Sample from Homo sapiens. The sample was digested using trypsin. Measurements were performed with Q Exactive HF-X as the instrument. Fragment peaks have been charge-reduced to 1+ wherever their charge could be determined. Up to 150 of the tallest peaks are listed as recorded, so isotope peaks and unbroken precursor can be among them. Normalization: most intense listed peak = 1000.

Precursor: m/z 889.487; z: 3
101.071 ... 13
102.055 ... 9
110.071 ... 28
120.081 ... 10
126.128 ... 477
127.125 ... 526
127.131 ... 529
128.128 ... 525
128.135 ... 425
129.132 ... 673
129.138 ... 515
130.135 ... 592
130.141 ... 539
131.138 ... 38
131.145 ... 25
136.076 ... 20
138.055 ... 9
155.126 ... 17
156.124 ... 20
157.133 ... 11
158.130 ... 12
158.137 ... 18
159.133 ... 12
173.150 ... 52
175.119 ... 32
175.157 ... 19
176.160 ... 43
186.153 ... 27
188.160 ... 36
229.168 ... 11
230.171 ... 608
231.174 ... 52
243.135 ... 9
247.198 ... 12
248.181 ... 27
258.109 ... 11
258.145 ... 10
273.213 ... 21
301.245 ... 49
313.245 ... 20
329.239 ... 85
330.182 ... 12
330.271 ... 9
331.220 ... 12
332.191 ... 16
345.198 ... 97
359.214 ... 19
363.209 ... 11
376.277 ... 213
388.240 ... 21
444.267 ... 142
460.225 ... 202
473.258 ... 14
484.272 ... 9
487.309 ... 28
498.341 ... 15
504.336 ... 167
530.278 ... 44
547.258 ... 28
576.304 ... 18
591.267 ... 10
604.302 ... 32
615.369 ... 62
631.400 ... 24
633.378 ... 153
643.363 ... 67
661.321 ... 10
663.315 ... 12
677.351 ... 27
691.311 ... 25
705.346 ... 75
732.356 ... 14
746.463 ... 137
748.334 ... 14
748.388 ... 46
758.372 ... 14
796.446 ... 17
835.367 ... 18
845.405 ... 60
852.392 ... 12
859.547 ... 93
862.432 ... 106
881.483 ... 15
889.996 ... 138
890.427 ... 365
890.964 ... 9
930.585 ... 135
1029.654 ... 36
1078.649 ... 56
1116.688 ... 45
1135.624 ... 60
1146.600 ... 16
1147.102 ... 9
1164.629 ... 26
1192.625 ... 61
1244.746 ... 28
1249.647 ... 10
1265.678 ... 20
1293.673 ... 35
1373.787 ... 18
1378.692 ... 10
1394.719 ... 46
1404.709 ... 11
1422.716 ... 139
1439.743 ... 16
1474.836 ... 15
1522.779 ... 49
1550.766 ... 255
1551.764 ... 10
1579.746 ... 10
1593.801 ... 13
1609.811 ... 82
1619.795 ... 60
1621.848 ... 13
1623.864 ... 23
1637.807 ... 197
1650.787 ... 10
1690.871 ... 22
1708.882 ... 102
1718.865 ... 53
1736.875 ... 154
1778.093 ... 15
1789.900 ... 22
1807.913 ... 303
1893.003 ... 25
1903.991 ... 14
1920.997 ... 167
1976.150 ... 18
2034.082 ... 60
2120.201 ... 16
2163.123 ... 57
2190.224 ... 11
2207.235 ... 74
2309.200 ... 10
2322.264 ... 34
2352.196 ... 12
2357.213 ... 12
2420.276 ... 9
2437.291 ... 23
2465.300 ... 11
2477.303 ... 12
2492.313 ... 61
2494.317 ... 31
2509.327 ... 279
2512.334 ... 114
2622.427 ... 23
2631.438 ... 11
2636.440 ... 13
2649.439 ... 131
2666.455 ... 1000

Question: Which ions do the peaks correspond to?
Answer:
101.071 Q immonium
102.055 E immonium
126.128 tag reporter
127.125 tag reporter
127.131 tag reporter
128.128 tag reporter
128.135 tag reporter
129.132 tag reporter
129.138 tag reporter
130.135 tag reporter
130.141 tag reporter
131.138 tag reporter
131.145 tag reporter
230.171 whole tag
231.174 whole tag M+1
243.135 internal-LE
258.109 internal-EQ
258.145 internal-SVA
345.198 b1
376.277 y1
460.225 b2
487.309 y2-17
504.336 y2
547.258 b3
615.369 y3-18
633.378 y3
663.315 a5
691.311 b5
746.463 y4
748.334 b6
835.367 b7
859.547 y5
930.585 y6
1029.654 y7
1116.688 y8
1164.629 a8
1192.625 b8
1244.746 y9
1265.678 a9
1293.673 b9
1373.787 y10
1394.719 a10
1404.709 b10-18
1422.716 b10
1474.836 y11
1522.779 a11
1550.766 b11
1551.764 b11 M+1
1609.811 a12
1619.795 b12-18
1637.807 b12
1708.882 a13
1718.865 b13-18
1736.875 b13
1789.900 b14-18
1807.913 b14
1893.003 a15
1920.997 b15
1976.150 y14
2034.082 b16
2120.201 y16
2163.123 b17
2190.224 y17-17
2207.235 y17
2322.264 y18
2666.455 parent

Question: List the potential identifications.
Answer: [+229.1629]-DDSGSGSK[+229.1629]TEQSVALLEQK[+229.1629]
ID confidence: very strong, 99%